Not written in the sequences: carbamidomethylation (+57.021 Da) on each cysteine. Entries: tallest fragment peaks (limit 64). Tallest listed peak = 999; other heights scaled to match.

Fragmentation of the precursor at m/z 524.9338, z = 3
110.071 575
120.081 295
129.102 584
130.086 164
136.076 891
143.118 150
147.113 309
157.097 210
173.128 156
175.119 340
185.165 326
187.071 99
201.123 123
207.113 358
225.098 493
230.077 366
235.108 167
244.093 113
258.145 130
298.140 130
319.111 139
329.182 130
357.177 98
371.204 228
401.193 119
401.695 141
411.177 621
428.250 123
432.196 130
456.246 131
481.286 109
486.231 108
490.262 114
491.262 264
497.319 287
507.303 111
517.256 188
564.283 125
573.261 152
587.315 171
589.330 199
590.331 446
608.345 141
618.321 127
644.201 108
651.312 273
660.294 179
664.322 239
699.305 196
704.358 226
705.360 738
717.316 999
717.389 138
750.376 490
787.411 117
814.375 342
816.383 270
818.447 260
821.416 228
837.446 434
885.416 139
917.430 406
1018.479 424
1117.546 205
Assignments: y1+ +K = 147.11, y3+ +SH = 371.20, y4+ +D = 486.23, y5+ +S = 573.26, y6+ +S = 660.29, y7+ +G = 717.32, y8+ +V = 816.38, y9+ +T = 917.43, y10+ +T = 1018.48, y11+ +V = 1117.55, b2+ +VG = 157.10, b5+ +EGI = 456.25, y1-NH3+ = 130.09, y4-NH3++ = 235.11, y7-H2O+ = 699.31, a2+ = 129.10, a3+ = 258.15, a5+ = 428.25, GEG internal = 244.09, GEGI internal = 357.18, imm. H = 110.07
First choice: VGEGIVTTVGSSDSHK (near certain, 99%)
Modified residues: none | Elemental formula: C65H109N19O26 | Error: +0.3 ppm | Bonds covered: 11 of 15 | Residues whose order the peaks leave open: V1-G2, E3-I5, S14-H15

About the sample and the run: Protease used: trypsin. Data acquired on Orbitrap Exploris 480.